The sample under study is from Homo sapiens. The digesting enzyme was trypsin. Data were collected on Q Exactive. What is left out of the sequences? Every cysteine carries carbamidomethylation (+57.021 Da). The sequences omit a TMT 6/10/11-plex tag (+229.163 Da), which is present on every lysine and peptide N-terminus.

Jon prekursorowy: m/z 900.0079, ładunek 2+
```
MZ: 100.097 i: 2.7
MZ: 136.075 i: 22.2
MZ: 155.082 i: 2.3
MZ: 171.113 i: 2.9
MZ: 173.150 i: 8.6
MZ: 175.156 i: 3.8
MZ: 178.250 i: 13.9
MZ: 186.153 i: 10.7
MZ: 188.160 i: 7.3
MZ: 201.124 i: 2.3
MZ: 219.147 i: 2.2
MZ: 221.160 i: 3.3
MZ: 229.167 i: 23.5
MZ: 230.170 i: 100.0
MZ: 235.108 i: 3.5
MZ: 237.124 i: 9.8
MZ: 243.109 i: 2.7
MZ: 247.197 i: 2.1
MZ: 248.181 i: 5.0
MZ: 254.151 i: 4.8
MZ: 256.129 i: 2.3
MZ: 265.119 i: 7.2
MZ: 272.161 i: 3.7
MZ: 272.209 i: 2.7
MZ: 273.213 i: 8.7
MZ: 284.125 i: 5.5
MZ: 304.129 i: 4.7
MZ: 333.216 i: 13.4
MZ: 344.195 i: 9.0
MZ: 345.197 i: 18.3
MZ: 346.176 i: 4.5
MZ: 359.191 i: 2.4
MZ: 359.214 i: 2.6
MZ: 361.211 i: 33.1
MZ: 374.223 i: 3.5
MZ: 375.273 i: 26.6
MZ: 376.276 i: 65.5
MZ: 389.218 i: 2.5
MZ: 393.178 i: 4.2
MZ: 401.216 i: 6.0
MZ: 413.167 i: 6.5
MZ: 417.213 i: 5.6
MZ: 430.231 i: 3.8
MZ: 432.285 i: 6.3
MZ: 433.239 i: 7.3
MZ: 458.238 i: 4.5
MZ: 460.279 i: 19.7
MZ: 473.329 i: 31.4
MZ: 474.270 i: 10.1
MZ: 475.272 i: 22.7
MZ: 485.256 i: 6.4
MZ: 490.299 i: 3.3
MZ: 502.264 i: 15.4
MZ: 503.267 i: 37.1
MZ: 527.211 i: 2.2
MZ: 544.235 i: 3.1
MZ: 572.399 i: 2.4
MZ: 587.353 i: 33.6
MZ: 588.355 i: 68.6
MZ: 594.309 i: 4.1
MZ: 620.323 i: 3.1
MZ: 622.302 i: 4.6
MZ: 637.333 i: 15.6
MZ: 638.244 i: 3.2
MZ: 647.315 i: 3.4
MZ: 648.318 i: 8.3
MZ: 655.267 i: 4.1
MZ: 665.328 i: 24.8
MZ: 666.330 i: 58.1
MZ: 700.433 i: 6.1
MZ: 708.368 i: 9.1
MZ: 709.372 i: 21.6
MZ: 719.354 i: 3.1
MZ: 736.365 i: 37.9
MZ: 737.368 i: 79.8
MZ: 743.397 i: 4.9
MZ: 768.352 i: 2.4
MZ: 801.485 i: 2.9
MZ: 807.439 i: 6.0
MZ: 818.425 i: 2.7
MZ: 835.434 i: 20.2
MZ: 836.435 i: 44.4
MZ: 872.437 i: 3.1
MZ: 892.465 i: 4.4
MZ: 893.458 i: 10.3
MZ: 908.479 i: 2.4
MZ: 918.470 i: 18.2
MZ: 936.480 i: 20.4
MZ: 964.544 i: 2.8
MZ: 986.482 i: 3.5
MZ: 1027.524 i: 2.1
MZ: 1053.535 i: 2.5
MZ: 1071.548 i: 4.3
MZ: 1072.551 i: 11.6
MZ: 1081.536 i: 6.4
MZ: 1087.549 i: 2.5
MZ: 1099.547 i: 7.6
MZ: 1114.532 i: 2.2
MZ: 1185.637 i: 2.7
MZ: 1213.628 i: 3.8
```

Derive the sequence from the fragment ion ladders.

From precursor m/z 900.0079 and charge 2+, the neutral mass comes to 1798.001 Da.

For the y series, read from the C-terminus and start from water plus a proton (19.018):
y1 376.276: +357.258 = K(+229.16)
y2 473.329: +97.053 = P
y3 572.399: +99.070 = V
Whole peptide (MH+) minus the last y ion: 1226.61 = a gap, not read here

The b series is read from the N-terminus and starts from a proton (1.007):
b1 361.211: +360.204 = M with the terminal +229.16
b2 460.279: +99.068 = V
b? 743.397: +283.118 = a gap that may be P + W (this step gives no order)
b? 872.437: +129.040 = E
b? 986.482: +114.045 = N
b? 1114.532: +128.050 = Q

Joining the ladders at b 1114.532 and y 572.399: 113.08 = L/I

Together the steps give MV{283.118}ENQLVPK, with each open stretch written as its mass. Each L may be isoleucine.

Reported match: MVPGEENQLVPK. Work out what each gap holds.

- PGE: calculated 283.117, observed 283.118
Peptide mass: 1798.006 Da (calculated).

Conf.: 99%
Assigned peaks: tag ion = 230.17, a1 = 333.22, b1 = 361.21, y1 = 376.28, a2 = 432.29, b2 = 460.28, y2 = 473.33, y3 = 572.40, b5 = 743.40, b6 = 872.44, b7 = 986.48, b8 = 1114.53